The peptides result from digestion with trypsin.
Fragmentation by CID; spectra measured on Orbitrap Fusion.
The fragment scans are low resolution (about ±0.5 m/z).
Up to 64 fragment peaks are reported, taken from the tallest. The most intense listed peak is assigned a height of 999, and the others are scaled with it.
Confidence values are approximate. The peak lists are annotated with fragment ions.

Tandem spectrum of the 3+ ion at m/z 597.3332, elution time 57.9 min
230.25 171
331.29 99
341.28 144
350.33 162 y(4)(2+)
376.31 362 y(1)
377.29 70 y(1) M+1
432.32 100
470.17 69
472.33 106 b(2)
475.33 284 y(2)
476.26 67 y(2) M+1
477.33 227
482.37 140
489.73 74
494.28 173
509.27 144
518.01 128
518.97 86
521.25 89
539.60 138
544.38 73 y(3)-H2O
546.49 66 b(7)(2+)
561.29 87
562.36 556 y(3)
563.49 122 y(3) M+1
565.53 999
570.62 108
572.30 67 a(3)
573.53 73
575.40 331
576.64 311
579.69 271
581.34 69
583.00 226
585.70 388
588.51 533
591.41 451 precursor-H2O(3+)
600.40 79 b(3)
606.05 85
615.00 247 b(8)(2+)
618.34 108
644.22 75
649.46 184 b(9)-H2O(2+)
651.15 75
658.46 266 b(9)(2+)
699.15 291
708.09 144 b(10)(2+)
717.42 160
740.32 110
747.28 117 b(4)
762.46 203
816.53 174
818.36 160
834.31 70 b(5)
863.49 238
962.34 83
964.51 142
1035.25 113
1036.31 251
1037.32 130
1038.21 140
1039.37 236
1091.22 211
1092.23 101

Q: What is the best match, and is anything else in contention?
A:
1. (+229.16)-IEQFSQEHSVK(+229.16) [99%]

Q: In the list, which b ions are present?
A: b2, b3, b4, b5, b7, b8, b9 and b10.

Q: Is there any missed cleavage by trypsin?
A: No, none.